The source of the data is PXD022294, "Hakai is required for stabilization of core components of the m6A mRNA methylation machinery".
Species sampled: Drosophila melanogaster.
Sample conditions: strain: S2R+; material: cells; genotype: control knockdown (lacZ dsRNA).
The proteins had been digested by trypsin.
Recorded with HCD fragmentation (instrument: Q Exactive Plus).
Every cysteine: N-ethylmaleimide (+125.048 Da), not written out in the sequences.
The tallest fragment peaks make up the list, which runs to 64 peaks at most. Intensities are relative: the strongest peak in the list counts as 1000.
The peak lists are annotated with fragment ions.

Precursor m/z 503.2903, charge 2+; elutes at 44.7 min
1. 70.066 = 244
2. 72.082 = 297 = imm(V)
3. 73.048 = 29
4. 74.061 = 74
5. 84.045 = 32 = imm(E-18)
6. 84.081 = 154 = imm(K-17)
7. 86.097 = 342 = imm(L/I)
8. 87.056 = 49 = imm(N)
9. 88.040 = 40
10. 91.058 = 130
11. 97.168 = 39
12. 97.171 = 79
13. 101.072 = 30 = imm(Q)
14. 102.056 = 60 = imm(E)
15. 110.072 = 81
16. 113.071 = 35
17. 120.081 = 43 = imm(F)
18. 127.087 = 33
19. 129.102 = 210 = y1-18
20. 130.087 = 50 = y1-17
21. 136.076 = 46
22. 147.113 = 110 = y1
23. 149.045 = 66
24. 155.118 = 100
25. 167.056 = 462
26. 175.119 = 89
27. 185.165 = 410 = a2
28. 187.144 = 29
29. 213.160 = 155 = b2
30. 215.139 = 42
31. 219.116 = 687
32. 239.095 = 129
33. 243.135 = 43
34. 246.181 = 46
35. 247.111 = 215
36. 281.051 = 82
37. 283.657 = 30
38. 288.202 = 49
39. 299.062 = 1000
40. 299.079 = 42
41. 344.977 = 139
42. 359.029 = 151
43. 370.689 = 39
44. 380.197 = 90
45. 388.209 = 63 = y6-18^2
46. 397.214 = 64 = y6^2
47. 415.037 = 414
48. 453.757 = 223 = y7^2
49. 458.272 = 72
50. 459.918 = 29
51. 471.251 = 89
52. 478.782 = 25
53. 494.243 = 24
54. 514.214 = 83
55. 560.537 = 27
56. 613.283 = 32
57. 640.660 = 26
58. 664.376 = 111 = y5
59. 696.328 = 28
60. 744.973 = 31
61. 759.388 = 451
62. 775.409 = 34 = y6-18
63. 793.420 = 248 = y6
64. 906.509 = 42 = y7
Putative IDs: {"VLEFQNKK": "95%"}
Modifications: none
Taxon: Drosophila melanogaster
Measured neutral mass: 1004.566 Da
Order taken from the database: F4-K7